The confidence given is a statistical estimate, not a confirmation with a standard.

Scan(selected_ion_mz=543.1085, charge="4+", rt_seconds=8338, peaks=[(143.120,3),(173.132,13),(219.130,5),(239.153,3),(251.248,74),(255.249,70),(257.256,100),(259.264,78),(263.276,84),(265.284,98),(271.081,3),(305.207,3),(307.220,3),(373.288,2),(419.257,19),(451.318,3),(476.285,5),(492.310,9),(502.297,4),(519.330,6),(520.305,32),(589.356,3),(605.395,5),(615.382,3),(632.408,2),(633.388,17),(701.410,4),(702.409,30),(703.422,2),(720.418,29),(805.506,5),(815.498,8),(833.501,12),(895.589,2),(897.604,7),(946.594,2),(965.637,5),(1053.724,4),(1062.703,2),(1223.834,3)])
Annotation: b1 at 419.257, y1 at 451.318, a2 at 492.310, b2-H2O at 502.297, b2 at 520.305, a3 at 605.395, b3-H2O at 615.382, b3 at 633.388, b4-H2O at 702.409, b4 at 720.418, a5 at 805.506, b5-H2O at 815.498, b5 at 833.501, b6 at 946.594, y4 at 1053.724, y6 at 1223.834
Peptide call: (+304.21)-NTISLLVAGLK(+304.21)K(+304.21), probability 99%
Modifications: a TMTpro tag on the N-terminus, a TMTpro tag on K11 and a TMTpro tag on K12
Precursor mass error: -1.3 ppm
Bond coverage: 8 of 11
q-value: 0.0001
Neutral mass: 2168.405 Da

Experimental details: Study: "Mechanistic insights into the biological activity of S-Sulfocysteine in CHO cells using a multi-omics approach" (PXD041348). In terms of species, the sample is from Cricetulus griseus. The sample: run type: fraction series; strain: CHO-K1 GS; material: cells; extract: tryptic peptides, high pH reversed-phase fraction; fraction: fraction 4. Peptides were generated by digestion with trypsin. Mass spectrometer used: timsTOF Pro.